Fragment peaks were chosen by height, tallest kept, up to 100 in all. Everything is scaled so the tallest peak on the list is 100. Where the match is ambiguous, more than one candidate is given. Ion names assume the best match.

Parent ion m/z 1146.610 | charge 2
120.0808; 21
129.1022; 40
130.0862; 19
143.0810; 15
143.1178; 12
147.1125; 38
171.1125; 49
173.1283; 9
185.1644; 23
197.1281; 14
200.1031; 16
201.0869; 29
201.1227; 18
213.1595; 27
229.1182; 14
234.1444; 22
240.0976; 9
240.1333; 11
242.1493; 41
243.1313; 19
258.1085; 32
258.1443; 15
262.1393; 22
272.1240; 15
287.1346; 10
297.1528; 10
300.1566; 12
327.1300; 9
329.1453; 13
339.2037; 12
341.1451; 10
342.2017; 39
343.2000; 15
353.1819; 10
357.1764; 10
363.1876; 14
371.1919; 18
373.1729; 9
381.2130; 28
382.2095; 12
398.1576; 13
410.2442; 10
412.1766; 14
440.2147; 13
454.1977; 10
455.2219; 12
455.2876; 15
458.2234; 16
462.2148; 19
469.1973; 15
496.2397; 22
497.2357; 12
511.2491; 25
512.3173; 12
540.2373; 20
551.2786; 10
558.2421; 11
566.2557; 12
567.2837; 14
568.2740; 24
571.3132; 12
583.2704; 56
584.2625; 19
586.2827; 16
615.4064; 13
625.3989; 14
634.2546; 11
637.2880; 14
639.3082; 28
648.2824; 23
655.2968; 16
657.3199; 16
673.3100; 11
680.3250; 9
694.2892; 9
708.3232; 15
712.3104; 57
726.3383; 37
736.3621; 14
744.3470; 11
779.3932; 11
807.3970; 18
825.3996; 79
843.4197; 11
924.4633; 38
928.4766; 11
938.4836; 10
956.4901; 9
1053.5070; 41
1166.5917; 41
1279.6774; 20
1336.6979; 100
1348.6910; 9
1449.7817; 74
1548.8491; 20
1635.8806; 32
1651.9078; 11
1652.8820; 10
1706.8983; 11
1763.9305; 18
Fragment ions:
120.0808  immonium F
129.1022  y1-H2O
130.0862  y1-NH3
143.0810  AA internal
143.1178  a2
147.1125  y1
171.1125  b2
173.1283  SI-CO internal
185.1644  VI-CO internal
201.0869  AE internal
201.1227  SI internal
213.1595  VI internal
229.1182  EV internal
234.1444  y2
240.0976  AEG-H2O internal
242.1493  b3
243.1313  LE internal
258.1085  AEG internal
272.1240  AAE internal
329.1453  AAEG internal
342.2017  LEV internal
343.2000  a4
353.1819  b4-H2O
371.1919  b4
381.2130  y3
455.2876  LLEV internal
496.2397  y4
583.2704  y5
712.3104  y6
825.3996  y7
843.4197  b10
924.4633  y8
938.4836  b11-H2O
1053.5070  y9
1166.5917  y10
1279.6774  y11
1336.6979  y12
1449.7817  y13
Likeliest peptide: VAAEGAGSSIIGLLEVIESDFSK
Estimated probability: 85%
Theoretical neutral mass: 2291.1897 Da
Intensity explained: 56%
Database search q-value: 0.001
Protein: Uncharacterized protein (PCOR1329_LOCUS39573, A0ABN9TJQ6)
Observed mass: 2291.205 Da

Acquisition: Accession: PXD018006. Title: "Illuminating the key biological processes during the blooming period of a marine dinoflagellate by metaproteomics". The sample comes from Prorocentrum donghaiense. Experimental condition: material: cells (field phytoplankton); setting: coastal sea, dinoflagellate bloom area; extract: tryptic peptides, high-pH reversed-phase fraction. Enzyme: trypsin. The instrument was Q Exactive HF, and the fragmentation method was HCD.